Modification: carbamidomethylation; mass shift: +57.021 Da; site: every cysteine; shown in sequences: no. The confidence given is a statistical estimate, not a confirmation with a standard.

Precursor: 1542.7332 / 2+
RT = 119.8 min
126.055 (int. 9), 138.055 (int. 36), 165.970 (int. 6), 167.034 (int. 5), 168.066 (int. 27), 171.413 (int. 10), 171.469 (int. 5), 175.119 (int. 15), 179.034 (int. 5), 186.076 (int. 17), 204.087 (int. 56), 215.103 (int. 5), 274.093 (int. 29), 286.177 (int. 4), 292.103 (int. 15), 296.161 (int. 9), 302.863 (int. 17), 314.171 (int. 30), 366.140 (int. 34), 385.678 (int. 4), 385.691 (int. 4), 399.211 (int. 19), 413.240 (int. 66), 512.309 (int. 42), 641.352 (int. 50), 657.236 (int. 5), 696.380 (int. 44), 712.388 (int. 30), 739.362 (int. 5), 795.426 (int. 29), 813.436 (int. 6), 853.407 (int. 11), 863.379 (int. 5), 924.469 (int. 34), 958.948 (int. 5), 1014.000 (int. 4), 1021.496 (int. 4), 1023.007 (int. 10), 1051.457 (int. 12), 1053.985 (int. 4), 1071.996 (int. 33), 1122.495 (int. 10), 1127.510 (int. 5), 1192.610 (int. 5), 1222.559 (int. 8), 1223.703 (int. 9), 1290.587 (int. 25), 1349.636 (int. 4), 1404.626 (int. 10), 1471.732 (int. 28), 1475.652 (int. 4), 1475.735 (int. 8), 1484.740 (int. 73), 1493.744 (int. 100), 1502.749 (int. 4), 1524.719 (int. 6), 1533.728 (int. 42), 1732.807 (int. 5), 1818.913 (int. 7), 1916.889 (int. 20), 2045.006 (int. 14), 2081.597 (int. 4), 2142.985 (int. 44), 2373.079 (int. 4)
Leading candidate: (ac)-ATVVVEATEPEPSGSIANPAASTS(ph)PSLSHR - 98%
Elemental formula: C127H207N36O51P
Theoretical neutral mass: 3083.4449 Da
Precursor mass error: +2.3 ppm
Matched intensity: 62%
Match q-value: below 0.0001
Taxon: Homo sapiens
Residues the ladder does not order: A1-T2, P10-E11, P12-S13, G14-A17, P19-A20, S22-T23, P25-L27, S28-H29
Peaks accounted for: prec-H3PO4(2+) (1493.744) | b4 (413.240) | b6 (641.352) | y21 (2142.985) | y6 (696.380) | b5 (512.309) | prec-H2O(2+) (1533.728) | b9-H2O (924.469) | y21(2+) (1071.996) | b7 (712.388) | b3 (314.171) | b8-H2O (795.426) | y12 (1290.587) | y19 (1916.889) | y3 (399.211) | y1 (175.119) | y21-H3PO4 (2045.006) | y9 (1051.457) | y13 (1404.626) | y10 (1122.495) | y21-H3PO4(2+) (1023.007) | b3-H2O (296.161) | y24(2+) (1222.559) | y19-H3PO4 (1818.913) | b8 (813.436) | y22-H2O(2+) (1127.510) | y7 (863.379) | y17 (1732.807) | y19(2+) (958.948) | y12-H3PO4 (1192.610) | b2 (215.103) | a3 (286.177) | y23 (2373.079)

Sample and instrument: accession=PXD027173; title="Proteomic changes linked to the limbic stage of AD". Organism: Homo sapiens. Conditions of this sample: material: brain tissue, entorhinal cortex; clinical group: Alzheimer's disease (Braak stage III-IV); extract: Fe(III)-IMAC phosphopeptide enrichment. Protease for the digest: trypsin. Setup: Q Exactive HF, HCD.